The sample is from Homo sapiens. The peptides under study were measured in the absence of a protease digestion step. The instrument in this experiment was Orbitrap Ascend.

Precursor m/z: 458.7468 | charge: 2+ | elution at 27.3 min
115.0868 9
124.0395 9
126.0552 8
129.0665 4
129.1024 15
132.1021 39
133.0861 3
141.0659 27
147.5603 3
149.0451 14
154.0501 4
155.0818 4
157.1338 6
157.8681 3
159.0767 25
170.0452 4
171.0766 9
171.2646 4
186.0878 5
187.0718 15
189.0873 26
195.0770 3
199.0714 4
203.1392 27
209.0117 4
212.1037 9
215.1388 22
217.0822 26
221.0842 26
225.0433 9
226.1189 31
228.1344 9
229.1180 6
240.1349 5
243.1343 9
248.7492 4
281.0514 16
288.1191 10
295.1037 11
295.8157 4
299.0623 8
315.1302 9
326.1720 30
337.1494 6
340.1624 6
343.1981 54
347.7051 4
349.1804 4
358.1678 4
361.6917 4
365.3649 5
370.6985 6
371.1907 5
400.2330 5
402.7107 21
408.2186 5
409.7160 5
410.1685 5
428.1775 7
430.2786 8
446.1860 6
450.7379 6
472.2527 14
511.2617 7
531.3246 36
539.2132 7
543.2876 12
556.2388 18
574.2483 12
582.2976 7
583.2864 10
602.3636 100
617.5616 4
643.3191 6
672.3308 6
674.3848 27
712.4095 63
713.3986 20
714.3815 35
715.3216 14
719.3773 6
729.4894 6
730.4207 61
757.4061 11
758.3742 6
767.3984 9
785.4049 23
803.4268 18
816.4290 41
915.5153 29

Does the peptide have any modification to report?
No, there is none to report.

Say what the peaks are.
132.1021 -> y1, 203.1392 -> y2, 430.2786 -> y4, 531.3246 -> y5, 602.3636 -> y6, 730.4207 -> y7, 187.0718 -> b2, 315.1302 -> b3, 643.3191 -> b6, 712.4095 -> y7-H2O, 713.3986 -> y7-NH3, 159.0767 -> a2, 400.2330 -> int(ATRA)

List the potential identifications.
GEQATRAAL
Match confidence: 99%